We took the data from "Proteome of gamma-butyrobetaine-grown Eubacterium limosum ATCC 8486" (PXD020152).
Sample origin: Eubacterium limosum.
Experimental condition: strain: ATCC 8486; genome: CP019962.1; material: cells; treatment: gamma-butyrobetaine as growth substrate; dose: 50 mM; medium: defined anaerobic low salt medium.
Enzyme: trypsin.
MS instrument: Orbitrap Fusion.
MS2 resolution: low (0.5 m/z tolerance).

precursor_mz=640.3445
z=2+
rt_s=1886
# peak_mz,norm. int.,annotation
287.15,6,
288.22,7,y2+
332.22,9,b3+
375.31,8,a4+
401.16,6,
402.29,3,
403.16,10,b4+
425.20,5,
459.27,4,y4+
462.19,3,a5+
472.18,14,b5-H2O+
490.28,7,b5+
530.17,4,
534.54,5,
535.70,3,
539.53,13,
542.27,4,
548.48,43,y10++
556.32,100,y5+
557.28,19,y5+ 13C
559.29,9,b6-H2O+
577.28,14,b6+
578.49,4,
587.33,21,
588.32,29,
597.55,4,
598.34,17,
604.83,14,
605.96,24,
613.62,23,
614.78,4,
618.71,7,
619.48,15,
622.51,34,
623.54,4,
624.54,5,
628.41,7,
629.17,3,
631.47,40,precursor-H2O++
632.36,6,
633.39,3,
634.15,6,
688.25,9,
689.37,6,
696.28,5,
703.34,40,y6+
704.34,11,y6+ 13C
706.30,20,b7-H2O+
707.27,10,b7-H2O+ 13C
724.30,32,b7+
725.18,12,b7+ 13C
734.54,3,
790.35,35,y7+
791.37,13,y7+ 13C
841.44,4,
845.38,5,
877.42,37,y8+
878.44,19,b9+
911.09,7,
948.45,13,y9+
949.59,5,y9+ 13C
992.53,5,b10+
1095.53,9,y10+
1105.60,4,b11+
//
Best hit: IAFASSFPGNIR
P(correct): 98%
Lower-ranked matches: n/a
Chemical formula: C59H90N16O16; Calculated monoisotopic mass: 1278.6721 Da; Error: +1.9 ppm; Share of listed intensity explained: 63%; Bonds covered: 10 of 11; Source protein: TIGR00266 family protein (B2M23_05970, A0AAC9QSW6); Precursor neutral mass: 1278.674 Da